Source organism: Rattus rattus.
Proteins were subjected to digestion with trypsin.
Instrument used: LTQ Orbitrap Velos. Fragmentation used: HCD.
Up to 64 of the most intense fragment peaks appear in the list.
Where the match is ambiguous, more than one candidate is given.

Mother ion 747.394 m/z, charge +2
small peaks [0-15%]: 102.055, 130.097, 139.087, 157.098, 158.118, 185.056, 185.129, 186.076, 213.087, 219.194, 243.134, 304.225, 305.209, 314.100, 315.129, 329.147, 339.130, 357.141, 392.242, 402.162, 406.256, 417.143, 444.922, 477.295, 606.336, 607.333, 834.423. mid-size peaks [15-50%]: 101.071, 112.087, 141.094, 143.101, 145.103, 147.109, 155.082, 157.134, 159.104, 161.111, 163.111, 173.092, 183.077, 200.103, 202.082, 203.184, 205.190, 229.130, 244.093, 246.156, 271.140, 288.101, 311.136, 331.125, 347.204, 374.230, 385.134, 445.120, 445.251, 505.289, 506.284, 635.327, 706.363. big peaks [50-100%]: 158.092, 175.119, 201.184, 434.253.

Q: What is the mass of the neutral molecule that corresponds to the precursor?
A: Using (m/z − 1.00728) × 2, the mass is 1492.773 Da.

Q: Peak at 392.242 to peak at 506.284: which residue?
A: The distance between the peaks is 114.042, which fits the residue mass of asparagine (N), 114.043.

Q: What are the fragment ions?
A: 175.119 y_1 +R, 246.156 y_2 +A, 347.204 y_3 +T, 392.242 b_1 +(+304.21)-S, 506.284 b_2 +N, 635.327 b_3 +E, 706.363 b_4 +A, 834.423 b_5 +Q, 158.092 y_1-NH3, 229.130 y_2-NH3, 607.333 a_3, 271.140 AQA internal, 311.136 EAQ-H2O internal, 315.129 NEA internal, 329.147 EAQ internal, 101.071 imm(Q), 102.055 imm(E), 112.087 imm(R-NH3), 305.209 tag ion

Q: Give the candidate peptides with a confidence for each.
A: (+304.21)-SNEAQAIETAR (prob. 0.99)

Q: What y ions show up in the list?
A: y1, y2 and y3.